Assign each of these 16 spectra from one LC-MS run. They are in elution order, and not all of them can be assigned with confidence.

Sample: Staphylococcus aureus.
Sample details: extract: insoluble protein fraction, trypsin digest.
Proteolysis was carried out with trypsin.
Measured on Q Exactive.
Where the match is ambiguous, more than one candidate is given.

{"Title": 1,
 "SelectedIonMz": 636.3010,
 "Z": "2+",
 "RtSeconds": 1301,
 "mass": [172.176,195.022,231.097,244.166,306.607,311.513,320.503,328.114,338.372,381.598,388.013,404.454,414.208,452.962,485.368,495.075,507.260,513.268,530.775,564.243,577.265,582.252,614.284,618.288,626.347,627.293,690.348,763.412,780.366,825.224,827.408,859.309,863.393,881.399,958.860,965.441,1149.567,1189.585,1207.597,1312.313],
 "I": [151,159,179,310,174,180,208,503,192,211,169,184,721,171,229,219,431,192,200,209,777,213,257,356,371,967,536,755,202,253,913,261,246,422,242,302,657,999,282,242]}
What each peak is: y2 244.166 | y5 577.265 | y6 690.348 | y7 827.408 | y7(2+) 414.208 | y9(2+) 507.260 | b5 582.252 | b8 881.399 | y5-CH4SO 513.268 | y6-CH4SO 626.347 | y7-CH4SO 763.412 | b3-H2O 328.114 | b5-H2O 564.243 | b8-H2O 863.393 | a2 231.097 | precursor-H2O(2+) 627.293
Leading candidate: EESVHLADM[+15.9949]PK
Probability correct: 99%
Molecular formula: C53H86N14O20S
Mass error: +0.9 ppm
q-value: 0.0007
Precursor neutral mass: 1270.587 Da
Order taken from the database: S3-V4, A7-D8, P10-K11

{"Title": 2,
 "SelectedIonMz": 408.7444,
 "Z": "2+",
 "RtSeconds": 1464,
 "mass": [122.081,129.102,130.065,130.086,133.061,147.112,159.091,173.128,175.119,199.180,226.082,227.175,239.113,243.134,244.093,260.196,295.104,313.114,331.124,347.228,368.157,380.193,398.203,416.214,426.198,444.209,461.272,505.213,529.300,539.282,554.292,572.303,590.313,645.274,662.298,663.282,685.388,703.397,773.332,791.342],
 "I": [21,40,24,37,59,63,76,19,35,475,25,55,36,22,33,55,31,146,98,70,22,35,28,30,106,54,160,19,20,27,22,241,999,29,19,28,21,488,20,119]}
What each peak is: y1 147.112 | y2 260.196 | y3 347.228 | y4 461.272 | y5 590.313 | y6 703.397 | b2 227.175 | y1-H2O 129.102 | y1-NH3 130.086 | y5-H2O 572.303 | y6-H2O 685.388 | b5-H2O 539.282 | a2 199.180 | int(EN-H2O) 226.082 | int(IE) 243.134 | int(EN) 244.093 | int(ENS-H2O) 313.114 | int(ENS) 331.124 | int(IENS) 444.209
Leading candidate: LIENSIK
Probability correct: 99%
Molecular formula: C36H65N9O12
Mass error: -1.2 ppm
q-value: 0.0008
Protein's organism: Staphylococcus aureus
Precursor neutral mass: 815.474 Da
Order taken from the database: none

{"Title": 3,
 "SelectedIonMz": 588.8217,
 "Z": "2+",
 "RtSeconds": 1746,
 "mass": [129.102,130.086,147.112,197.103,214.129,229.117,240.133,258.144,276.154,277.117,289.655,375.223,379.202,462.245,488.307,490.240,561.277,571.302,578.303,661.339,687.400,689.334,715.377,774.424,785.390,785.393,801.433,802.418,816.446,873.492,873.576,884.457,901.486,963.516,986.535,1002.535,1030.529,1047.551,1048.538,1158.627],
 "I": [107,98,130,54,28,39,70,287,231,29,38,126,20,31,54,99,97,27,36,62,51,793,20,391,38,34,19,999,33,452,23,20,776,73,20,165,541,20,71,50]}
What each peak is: y1 147.112 | y2 276.154 | y3 375.223 | y4 488.307 | y6 687.400 | y7 816.446 | y8 963.516 | b2 214.129 | b4 490.240 | b5 561.277 | b6 689.334 | b7 802.418 | b8 901.486 | b9 1030.529 | y1-H2O 129.102 | y1-NH3 130.086 | y2-H2O 258.144 | b2-NH3 197.103 | b7-NH3 785.393 | b8-NH3 884.457 | a4 462.245 | a6 661.339 | a7 774.424 | a8 873.492 | a9 1002.535 | int(VE) 229.117 | int(FE) 277.117
Leading candidate: GRFEAQLVEK
Probability correct: 99%
Molecular formula: C52H85N15O16
Mass error: -0.9 ppm
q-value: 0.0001
Precursor neutral mass: 1175.629 Da
Order taken from the database: G1-R2

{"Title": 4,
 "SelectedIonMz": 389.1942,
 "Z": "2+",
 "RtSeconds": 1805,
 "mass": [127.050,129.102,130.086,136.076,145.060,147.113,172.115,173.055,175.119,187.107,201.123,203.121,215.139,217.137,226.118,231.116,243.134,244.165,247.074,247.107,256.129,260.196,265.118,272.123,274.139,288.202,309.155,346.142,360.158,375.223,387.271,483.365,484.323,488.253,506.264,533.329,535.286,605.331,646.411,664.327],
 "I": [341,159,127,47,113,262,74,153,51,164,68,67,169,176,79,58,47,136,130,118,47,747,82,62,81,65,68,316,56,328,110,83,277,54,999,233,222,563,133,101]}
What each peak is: y1 147.113 | y2 260.196 | y3 375.223 | y4 506.264 | y5 605.331 | b2 173.055 | b3 272.123 | y1-H2O 129.102 | y1-NH3 130.086 | y4-H2O 488.253 | a2 145.060 | int(VM-CO) 203.121 | int(VM) 231.116 | int(MD) 247.074 | int(DVM) 346.142 | int(MDL) 360.158
Leading candidate: GDVMDLK
Probability correct: 99%
Molecular formula: C32H56N8O12S
Mass error: +0.0 ppm
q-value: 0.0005
Protein's organism: Staphylococcus aureus
Precursor neutral mass: 776.374 Da
Order taken from the database: G1-D2

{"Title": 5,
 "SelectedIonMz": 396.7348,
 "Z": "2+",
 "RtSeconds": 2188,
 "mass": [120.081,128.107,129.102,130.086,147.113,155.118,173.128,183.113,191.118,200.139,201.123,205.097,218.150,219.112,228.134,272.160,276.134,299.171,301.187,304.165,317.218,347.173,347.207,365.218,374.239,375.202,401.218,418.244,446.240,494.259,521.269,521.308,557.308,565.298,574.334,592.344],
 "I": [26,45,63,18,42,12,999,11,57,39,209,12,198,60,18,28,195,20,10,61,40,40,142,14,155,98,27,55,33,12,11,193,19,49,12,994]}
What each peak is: y1 147.113 | y2 218.150 | y3 317.218 | y4 374.239 | y5 521.308 | y6 592.344 | b2 201.123 | b3 272.160 | y1-H2O 129.102 | y1-NH3 130.086 | y2-H2O 200.139 | b2-H2O 183.113 | b4-H2O 401.218 | b6-H2O 557.308 | a2 173.128 | int(AF-CO) 191.118 | int(FG) 205.097 | int(AF) 219.112 | int(GVA) 228.134 | int(AFG) 276.134 | int(FGV) 304.165 | int(AFGV) 375.202 | Imm-F 120.081
Leading candidate: SIAFGVAK
Probability correct: 99%
Molecular formula: C37H61N9O10
Mass error: +1.1 ppm
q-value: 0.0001
Precursor neutral mass: 791.455 Da
Order taken from the database: S1-I2

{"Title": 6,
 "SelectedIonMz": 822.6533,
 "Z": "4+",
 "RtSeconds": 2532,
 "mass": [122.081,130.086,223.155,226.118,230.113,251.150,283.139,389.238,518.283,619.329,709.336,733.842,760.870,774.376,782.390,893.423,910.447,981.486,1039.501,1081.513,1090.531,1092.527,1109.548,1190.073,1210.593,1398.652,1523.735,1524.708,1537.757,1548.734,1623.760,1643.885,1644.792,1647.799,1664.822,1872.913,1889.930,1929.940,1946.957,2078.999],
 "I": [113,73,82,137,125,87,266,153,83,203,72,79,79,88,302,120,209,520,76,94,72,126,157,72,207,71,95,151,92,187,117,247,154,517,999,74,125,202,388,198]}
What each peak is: y3 389.238 | y4 518.283 | y5 619.329 | y6 782.390 | y7 910.447 | y8 981.486 | y9 1109.548 | y10 1210.593 | y12 1398.652 | y14 1623.760 | b9 1092.527 | b13(2+) 733.842 | b15 1664.822 | b17 1889.930 | b18 1946.957 | b19(2+) 1039.501 | y1-NH3 130.086 | y7-NH3 893.423 | b14-NH3 1548.734 | b14-H2O(2+) 774.376 | b15-NH3 1647.799 | b17-NH3 1872.913 | b18-NH3 1929.940 | b20-NH3(2+) 1081.513 | int(PQ) 226.118 | int(TQ) 230.113 | int(PQG) 283.139
Leading candidate: QSQNVQNHRPYGGVVPQGMTQAQYTELEK
Probability correct: 90%
Molecular formula: C140H219N43O47S
Mass error: +1.6 ppm
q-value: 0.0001
Precursor neutral mass: 3286.584 Da
Order taken from the database: Q1-R9, P10-G13, P16-Q17, L27-K29

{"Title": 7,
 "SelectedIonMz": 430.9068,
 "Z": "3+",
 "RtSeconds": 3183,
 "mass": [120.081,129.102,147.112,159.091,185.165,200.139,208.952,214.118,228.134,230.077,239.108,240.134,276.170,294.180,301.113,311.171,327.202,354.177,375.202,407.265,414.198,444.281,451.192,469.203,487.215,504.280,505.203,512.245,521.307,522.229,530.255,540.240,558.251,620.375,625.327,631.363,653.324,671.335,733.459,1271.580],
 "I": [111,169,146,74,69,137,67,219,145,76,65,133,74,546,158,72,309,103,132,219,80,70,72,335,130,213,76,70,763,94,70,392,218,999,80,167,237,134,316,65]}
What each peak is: y1 147.112 | y2 294.180 | y3 407.265 | y4 521.307 | y5 620.375 | y6 733.459 | b4 487.215 | b5 558.251 | b6 671.335 | y1-H2O 129.102 | y2-H2O 276.170 | y4-NH3 504.280 | b2-H2O 240.134 | b3-H2O 354.177 | b4-H2O 469.203 | b5-H2O 540.240 | b6-H2O 653.324 | a5 530.255 | int(NL-CO) 200.139 | int(VN) 214.118 | int(NL) 228.134 | int(ND) 230.077 | int(NDA) 301.113 | int(LVN) 327.202 | int(NLF) 375.202 | int(NDAL) 414.198 | Imm-F 120.081
Leading candidate: EKNDALVNLFK
Probability correct: 99%
Molecular formula: C58H95N15O18
Mass error: +0.5 ppm
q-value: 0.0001
Precursor neutral mass: 1289.699 Da
Order taken from the database: E1-D4

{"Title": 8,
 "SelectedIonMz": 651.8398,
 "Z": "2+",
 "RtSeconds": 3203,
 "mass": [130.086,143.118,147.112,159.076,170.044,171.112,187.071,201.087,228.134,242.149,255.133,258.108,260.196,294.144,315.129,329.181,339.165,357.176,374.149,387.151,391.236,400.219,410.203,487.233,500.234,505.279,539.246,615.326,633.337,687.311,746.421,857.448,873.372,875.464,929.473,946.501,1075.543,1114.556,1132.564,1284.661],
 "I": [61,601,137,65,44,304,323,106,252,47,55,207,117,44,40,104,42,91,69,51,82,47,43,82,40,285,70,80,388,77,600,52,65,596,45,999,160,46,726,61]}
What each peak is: y1 147.112 | y2 260.196 | y3 391.236 | y4 505.279 | y5 633.337 | y6 746.421 | y7 875.464 | y8 946.501 | y9 1075.543 | y10 1132.564 | b2 171.112 | b3 228.134 | b4 357.176 | y1-NH3 130.086 | y7-H2O 857.448 | y8-NH3 929.473 | y10-H2O 1114.556 | b4-H2O 339.165 | b5-H2O 410.203 | b6-H2O 539.246 | a2 143.118 | a4 329.181 | int(GE-CO) 159.076 | int(GE) 187.071 | int(EA) 201.087 | int(IQ) 242.149 | int(GEA) 258.108 | int(QNM) 374.149 | int(GEAE) 387.151 | int(IQNM) 487.233
Leading candidate: GLGEAEIQNMIK
Probability correct: 99%
Molecular formula: C55H95N15O19S
Mass error: +0.1 ppm
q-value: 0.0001
Protein's organism: Staphylococcus aureus
Precursor neutral mass: 1301.665 Da
Order taken from the database: G1-L2

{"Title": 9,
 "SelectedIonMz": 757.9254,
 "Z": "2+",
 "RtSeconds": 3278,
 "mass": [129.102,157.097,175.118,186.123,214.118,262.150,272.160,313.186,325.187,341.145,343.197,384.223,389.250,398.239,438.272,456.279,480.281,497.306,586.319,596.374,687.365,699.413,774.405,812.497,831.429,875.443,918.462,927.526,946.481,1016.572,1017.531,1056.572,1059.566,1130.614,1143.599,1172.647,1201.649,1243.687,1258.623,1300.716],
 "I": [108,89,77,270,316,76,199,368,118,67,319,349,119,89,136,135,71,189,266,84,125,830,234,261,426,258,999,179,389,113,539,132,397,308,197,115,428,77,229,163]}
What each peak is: y5 586.319 | y6 687.365 | y8 875.443 | y9 946.481 | y10 1059.566 | y11 1172.647 | y12 1243.687 | b3 272.160 | b4 343.197 | b5 456.279 | y1-H2O 129.102 | b4-H2O 325.187 | b5-H2O 438.272 | int(PNE) 341.145
Leading candidate: SALAILATSTPNEVK
Probability correct: 99%
Molecular formula: C66H115N17O23
Mass error: +0.7 ppm
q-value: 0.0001
Protein's organism: Staphylococcus aureus
Precursor neutral mass: 1513.836 Da
Order taken from the database: S1-L3, T8-S9, P11-K15
Likely also present: NVVALVSGGNVDLTR [z=2] - y1 175.118 | b2 214.118 | b3 313.186 | b4 384.223 | y3 389.250 | b5 497.306 | b6 596.374 | y7 774.405 | y8 831.429 | y9 918.462 | y10 1017.531 | y11 1130.614 | y12 1201.649 | y13 1300.716

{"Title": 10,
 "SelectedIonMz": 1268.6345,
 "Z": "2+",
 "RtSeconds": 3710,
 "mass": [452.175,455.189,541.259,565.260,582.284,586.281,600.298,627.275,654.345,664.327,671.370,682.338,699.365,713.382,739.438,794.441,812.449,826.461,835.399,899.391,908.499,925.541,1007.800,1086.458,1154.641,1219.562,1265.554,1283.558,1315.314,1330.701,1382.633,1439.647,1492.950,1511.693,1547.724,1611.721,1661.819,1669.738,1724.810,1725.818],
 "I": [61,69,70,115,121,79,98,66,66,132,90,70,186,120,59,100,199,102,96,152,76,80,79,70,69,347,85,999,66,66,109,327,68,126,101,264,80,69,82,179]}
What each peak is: y8 899.391 | y12 1283.558 | y13 1382.633 | y14 1439.647 | y16 1611.721 | y17 1724.810 | b6 586.281 | b7 699.365 | b8 812.449 | b9 925.541 | b12 1154.641 | y8-CH4SO 835.399 | y12-CH4SO 1219.562 | y12-H2O 1265.554 | y16-CH4SO 1547.724 | b5-H2O 455.189 | b7-NH3 682.338 | b8-H2O 794.441 | b9-NH3 908.499 | a7 671.370
Leading candidate: VSNGDLIIITAGVPTGETGTTNM[+15.9949]MK
Probability correct: 45%
Other candidates: VSNGDLIIITAGVPTGETGTTNMM[+15.9949]K [45%]
The fragments leave the site open.
Protein's organism: Staphylococcus aureus
Precursor neutral mass: 2535.254 Da

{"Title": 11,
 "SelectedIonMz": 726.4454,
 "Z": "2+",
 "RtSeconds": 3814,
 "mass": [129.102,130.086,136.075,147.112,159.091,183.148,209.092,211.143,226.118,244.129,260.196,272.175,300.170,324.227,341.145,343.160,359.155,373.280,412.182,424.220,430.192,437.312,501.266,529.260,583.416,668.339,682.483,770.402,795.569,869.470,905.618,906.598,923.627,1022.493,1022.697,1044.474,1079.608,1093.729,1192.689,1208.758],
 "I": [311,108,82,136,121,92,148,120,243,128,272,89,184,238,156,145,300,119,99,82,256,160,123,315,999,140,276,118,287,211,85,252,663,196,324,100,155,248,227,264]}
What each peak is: y1 147.112 | y2 260.196 | y3 373.280 | y5 583.416 | y6 682.483 | y7 795.569 | y8 923.627 | y9 1022.697 | y10 1093.729 | y11 1208.758 | b2 244.129 | b3 359.155 | b4 430.192 | b5 529.260 | b7 770.402 | b8 869.470 | b10 1079.608 | b11 1192.689 | y1-H2O 129.102 | y1-NH3 130.086 | y8-NH3 906.598 | b2-H2O 226.118 | b3-H2O 341.145 | b4-H2O 412.182 | a5 501.266 | int(PL-CO) 183.148 | int(PL) 211.143 | int(PLI) 324.227 | int(PLII) 437.312
Leading candidate: DKDAVQIVPLIIK
Probability correct: 99%
Molecular formula: C67H118N16O19
Mass error: +0.2 ppm
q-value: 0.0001
Protein's organism: Staphylococcus aureus
Precursor neutral mass: 1450.876 Da
Order taken from the database: D1-K2, P9-L10

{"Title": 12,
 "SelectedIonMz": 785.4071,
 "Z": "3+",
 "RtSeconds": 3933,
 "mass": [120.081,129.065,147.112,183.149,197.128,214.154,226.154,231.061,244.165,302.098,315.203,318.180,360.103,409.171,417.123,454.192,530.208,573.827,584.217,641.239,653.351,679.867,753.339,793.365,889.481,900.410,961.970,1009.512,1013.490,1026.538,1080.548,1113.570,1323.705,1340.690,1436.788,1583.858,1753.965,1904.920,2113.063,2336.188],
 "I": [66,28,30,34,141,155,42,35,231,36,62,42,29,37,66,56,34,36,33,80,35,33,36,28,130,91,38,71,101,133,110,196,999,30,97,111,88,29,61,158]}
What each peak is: y1 147.112 | y2 244.165 | y3 315.203 | y9 889.481 | y10 1026.538 | y11 1113.570 | y13 1323.705 | y14 1436.788 | y15 1583.858 | y17 1753.965 | y20 2113.063 | y2-H2O 226.154 | y10-NH3 1009.512 | y13-H2O(2+) 653.351 | b4-H2O 454.192 | b5-NH3 584.217 | b6-NH3 641.239 | b7-H2O 753.339 | b8-H2O 900.410 | b9-H2O 1013.490 | b18-H2O(2+) 961.970 | a2 214.154 | int(DD) 231.061 | int(DEG) 302.098 | int(GIF) 318.180 | int(DDE) 360.103 | int(DDEG) 417.123 | Imm-F 120.081
Leading candidate: QIDDEGIFIPISHGSMTVVAPK
Probability correct: 99%
Molecular formula: C105H168N26O33S
Mass error: +0.3 ppm
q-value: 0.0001
Protein's organism: Staphylococcus aureus
Precursor neutral mass: 2353.199 Da
Order taken from the database: Q1-I2, D3-E5, G6-I7, P10-I11, G14-V19

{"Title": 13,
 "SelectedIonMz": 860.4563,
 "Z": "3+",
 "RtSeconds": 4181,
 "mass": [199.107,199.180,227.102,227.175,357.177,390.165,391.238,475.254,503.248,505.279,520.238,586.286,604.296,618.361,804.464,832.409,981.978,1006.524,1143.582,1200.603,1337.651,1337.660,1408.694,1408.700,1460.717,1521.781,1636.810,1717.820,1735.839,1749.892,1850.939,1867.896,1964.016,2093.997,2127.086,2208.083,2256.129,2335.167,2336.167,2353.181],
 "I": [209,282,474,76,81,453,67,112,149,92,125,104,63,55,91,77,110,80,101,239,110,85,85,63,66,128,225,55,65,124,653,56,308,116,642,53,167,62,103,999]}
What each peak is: y3 391.238 | y4 505.279 | y5 618.361 | y7 804.464 | y9 1006.524 | y10 1143.582 | y11 1200.603 | y12 1337.660 | y13 1408.700 | y14 1521.781 | y15 1636.810 | y16 1749.892 | y17 1850.939 | y18 1964.016 | y19 2127.086 | y20 2256.129 | y21 2353.181 | b2 227.175 | y21-H2O 2335.167 | y21-NH3 2336.167 | a2 199.180 | int(PE-CO) 199.107 | int(PE) 227.102 | int(PEY) 390.165 | int(IPEY) 503.248 | int(PEYIT) 604.296
Leading candidate: LIPEYITIDIAHGHSDSVINMIK
Probability correct: 99%
Molecular formula: C116H187N29O35S
Mass error: +0.2 ppm
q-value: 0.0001
Protein's organism: Staphylococcus aureus
Precursor neutral mass: 2578.347 Da
Order taken from the database: S15-D16, S17-V18, M21-K23

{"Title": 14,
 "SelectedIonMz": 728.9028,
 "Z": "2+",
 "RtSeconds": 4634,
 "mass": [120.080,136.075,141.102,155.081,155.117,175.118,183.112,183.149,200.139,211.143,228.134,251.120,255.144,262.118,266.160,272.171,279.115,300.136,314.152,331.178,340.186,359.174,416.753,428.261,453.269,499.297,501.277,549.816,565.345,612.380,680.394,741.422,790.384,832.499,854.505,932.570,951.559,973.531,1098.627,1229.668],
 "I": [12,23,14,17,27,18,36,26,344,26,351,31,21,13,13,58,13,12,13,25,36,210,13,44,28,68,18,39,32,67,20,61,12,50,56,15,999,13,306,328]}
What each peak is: y1 175.118 | y2 272.171 | y4 428.261 | y5 499.297 | y6 612.380 | y7 741.422 | y8 854.505 | y9 951.559 | y10 1098.627 | y10(2+) 549.816 | y11 1229.668 | b2 228.134 | b3 359.174 | y2-NH3 255.144 | a2 200.139 | a3 331.178 | int(PL-CO) 183.149 | int(PL) 211.143 | int(MF-CO) 251.120 | int(MF) 279.115 | int(PLE) 340.186 | int(PLEI) 453.269 | Imm-F 120.080
Leading candidate: NIMFPLEIAGVPR
Probability correct: 99%
Molecular formula: C67H109N17O17S
Mass error: +0.2 ppm
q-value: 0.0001
Protein's organism: Staphylococcus aureus
Precursor neutral mass: 1455.791 Da
Order taken from the database: N1-I2, G10-V11

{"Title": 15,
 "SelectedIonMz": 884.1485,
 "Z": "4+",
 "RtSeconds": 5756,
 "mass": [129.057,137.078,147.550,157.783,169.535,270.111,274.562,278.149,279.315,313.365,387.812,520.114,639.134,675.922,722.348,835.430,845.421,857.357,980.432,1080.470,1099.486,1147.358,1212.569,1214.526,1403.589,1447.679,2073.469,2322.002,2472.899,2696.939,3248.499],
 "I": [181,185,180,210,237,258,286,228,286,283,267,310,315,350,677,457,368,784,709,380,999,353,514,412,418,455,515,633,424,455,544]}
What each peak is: y6 722.348 | y7 835.430 | y19 2322.002 | b7 857.357 | b9 1099.486 | b10 1212.569
Leading candidate: HNPEFTMIELYEAYADYHDIMDLTESMVR
Probability correct: 60%
Other candidates: something unlisted [40%]
Precursor neutral mass: 3532.565 Da

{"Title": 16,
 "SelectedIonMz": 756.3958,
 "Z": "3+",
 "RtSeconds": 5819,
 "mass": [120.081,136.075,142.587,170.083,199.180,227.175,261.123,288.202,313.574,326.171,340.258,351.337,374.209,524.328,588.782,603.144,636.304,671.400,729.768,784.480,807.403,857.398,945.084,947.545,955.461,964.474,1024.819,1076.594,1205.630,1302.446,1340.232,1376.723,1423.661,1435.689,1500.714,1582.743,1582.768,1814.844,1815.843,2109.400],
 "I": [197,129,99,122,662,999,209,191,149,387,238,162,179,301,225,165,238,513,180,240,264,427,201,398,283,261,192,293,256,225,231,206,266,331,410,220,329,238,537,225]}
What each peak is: y2 288.202 | y4 524.328 | y5 671.400 | y6 784.480 | y8 1076.594 | y9 1205.630 | y11 1435.689 | y12 1582.743 | y13(2+) 857.398 | y14 1814.844 | y15(2+) 964.474 | b2 227.175 | b3 340.258 | y15-H2O(2+) 955.461 | a2 199.180 | Imm-F 120.081 | Imm-Y 136.075
Leading candidate: ILILTMFDDEEYLFHVLR
Probability correct: 99%
Molecular formula: C107H163N23O29S
Mass error: -2.3 ppm
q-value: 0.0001
Protein's organism: Staphylococcus aureus
Precursor neutral mass: 2266.166 Da
Order taken from the database: E11-Y12, H15-V16, L17-R18